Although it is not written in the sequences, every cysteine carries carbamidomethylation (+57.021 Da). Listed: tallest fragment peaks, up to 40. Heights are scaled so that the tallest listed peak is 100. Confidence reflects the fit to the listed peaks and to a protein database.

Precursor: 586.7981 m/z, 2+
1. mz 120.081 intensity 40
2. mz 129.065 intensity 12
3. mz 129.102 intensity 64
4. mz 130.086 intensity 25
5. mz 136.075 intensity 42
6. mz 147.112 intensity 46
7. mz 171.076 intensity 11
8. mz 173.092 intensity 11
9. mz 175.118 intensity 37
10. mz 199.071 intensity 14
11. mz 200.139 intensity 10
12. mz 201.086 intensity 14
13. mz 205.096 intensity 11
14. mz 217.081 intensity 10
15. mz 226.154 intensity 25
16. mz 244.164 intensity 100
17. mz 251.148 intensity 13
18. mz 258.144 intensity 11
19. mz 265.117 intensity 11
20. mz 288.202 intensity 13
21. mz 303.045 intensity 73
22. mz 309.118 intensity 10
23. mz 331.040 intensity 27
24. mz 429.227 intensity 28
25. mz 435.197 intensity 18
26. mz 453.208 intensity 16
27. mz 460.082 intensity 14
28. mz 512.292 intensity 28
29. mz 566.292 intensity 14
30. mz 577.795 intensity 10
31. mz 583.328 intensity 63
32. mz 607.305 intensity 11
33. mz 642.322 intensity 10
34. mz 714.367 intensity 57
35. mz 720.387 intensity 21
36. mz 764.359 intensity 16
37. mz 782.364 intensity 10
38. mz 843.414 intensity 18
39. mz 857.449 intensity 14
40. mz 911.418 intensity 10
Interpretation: ESVHLESFPK (99%)
Modifications: none
Formula: C53H81N13O17
Calculated monoisotopic mass: 1171.5873 Da
Error: -4.8 ppm
Explained intensity: 51%
Cleavages seen: 7 of 9
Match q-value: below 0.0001
From protein: Paired amphipathic helix protein Sin3a (Sin3a, Q60520)
Organism: Mus musculus
Observed mass: 1171.582 Da
Peaks accounted for: 120.081 -> imm(F), 129.102 -> y_1-H2O, 130.086 -> y_1-NH3, 147.112 -> y_1, 199.071 -> b_2-H2O, 217.081 -> b_2, 226.154 -> y_2-H2O, 244.164 -> y_2, 251.148 -> internal HL, 429.227 -> y_7(2+), 435.197 -> b_4-H2O, 453.208 -> b_4, 566.292 -> b_5, 577.795 -> p-H2O(2+), 607.305 -> y_5, 720.387 -> y_6, 764.359 -> b_7-H2O, 782.364 -> b_7, 857.449 -> y_7, 911.418 -> b_8-H2O

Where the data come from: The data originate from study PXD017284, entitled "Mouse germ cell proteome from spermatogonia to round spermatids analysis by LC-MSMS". The origin of the sample is Mus musculus. Recorded for this sample: material: male germ cells; fraction: fraction 1. Proteins were digested with trypsin. MS2 spectra: HCD, acquired on Q Exactive HF.